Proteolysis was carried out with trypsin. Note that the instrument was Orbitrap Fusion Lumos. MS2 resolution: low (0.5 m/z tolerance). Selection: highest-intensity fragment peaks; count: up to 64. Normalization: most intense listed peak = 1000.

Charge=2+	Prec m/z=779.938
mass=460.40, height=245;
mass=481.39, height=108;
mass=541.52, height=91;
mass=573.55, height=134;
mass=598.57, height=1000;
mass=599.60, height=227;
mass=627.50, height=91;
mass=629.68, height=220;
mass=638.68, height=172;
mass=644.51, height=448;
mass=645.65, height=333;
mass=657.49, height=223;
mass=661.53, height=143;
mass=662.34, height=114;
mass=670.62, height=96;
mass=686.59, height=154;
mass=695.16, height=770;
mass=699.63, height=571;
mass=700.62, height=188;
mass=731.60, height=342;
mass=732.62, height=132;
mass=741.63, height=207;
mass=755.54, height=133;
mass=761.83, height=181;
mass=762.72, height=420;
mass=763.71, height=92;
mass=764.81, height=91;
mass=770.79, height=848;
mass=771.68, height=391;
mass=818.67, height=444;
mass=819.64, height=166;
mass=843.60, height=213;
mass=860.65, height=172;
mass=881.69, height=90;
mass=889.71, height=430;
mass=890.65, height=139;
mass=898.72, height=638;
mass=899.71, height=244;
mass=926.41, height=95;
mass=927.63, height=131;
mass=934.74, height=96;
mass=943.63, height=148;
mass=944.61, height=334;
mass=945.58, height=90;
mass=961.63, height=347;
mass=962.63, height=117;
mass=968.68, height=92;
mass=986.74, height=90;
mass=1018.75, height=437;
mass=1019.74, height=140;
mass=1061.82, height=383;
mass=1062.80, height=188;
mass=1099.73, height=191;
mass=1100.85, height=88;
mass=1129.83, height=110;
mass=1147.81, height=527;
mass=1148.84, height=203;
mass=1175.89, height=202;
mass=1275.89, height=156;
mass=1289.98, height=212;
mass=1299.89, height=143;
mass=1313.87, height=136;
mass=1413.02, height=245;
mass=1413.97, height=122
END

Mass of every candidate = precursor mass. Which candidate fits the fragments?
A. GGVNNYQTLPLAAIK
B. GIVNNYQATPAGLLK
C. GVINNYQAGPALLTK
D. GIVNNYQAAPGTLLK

Option: B; peptide: GIVNNYQATPAGLLK. The number of matched b and y ions is 2 for A, 15 for B, 10 for C and 12 for D.

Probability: 90%
Peak assignments:
ion	m/z
b5-NH3	481.39
y6	598.57
y6 M+1	599.60
b6-NH3	644.51
b6	661.53
y13++	695.16
y7	699.63
y7 M+1	700.62
y8	770.79
b8-NH3	843.60
b8	860.65
y9-NH3	881.69
y9	898.72
y9 M+1	899.71
b9-H2O	943.63
b9-NH3	944.61
b9-NH3 M+1	945.58
b9	961.63
b9 M+1	962.63
y10	1061.82
y10 M+1	1062.80
b11	1129.83
y11	1175.89
y12	1289.98
b13	1299.89
b14	1413.02
b14 M+1	1413.97